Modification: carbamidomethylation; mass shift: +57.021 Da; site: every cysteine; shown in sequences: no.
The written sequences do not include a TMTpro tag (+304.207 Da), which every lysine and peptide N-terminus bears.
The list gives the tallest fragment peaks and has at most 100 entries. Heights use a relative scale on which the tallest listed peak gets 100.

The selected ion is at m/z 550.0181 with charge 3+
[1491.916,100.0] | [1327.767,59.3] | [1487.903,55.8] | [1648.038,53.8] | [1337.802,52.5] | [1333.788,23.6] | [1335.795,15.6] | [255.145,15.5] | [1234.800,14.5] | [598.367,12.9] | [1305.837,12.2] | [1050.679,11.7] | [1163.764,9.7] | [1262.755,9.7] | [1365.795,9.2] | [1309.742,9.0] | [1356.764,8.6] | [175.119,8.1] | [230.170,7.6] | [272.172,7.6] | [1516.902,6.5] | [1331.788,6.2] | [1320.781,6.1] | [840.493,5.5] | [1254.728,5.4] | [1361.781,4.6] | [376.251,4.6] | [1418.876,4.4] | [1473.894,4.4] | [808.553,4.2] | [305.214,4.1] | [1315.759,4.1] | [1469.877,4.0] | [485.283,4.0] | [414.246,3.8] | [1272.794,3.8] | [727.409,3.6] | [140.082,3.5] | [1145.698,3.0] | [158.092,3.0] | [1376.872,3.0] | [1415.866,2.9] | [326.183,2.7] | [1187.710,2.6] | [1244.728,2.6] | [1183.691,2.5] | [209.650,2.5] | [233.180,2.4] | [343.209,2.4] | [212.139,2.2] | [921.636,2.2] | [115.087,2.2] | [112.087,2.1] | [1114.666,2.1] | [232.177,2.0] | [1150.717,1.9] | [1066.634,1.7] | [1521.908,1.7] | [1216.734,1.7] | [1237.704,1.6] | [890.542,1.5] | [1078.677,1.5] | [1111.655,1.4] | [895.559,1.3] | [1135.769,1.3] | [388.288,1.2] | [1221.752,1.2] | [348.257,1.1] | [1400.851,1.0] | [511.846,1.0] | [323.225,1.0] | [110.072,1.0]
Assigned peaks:
y1 +R: 175.12
y2 +P: 272.17
y3 +A: 343.21
y4 +A: 414.25
y5 +A: 485.28
y6 +L: 598.37
y7 +E: 727.41
y8 +L: 840.49
y9 +K: 1272.79
b1 +A: 376.25
b2 +K: 808.55
b3 +L: 921.64
b4 +E: 1050.68
b5 +L: 1163.76
b6 +A: 1234.80
b7 +A: 1305.84
b8 +A: 1376.87
y1-NH3: 158.09
y2-NH3: 255.15
y3-NH3: 326.18
a1: 348.26
a5: 1135.77
precursor: 1648.04
R-NH3 immonium: 112.09
tag ion: 305.21
Best hit: AKLELAAAPR
Match probability: 99%
Mods: only the fixed ones | Elemental formula: C62[13C]14H132N16[15N]4O19 | Monoisotopic mass: 1647.0329 Da | Precursor mass error: -0.2 ppm | Backbone bonds with an ion: 9 of 9 | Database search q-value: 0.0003 | Source protein: Titin (TTN, A0A9F5I8Y1) | Protein's organism: Python bivittatus | Neutral mass: 1647.032 Da | Residues the ladder does not order: none

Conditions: The biological source of the sample is Python bivittatus. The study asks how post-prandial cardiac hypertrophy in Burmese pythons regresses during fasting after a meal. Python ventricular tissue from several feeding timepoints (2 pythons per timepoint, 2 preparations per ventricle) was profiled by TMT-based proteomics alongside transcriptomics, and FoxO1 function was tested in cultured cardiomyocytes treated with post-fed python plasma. Sample conditions: material: heart ventricle tissue; mixed: pooled feeding timepoints (TMT multiplex). Enzyme used for proteolysis: trypsin. The instrument was Q Exactive HF-X. Fragment peaks have been charge-reduced to 1+ wherever their charge could be determined.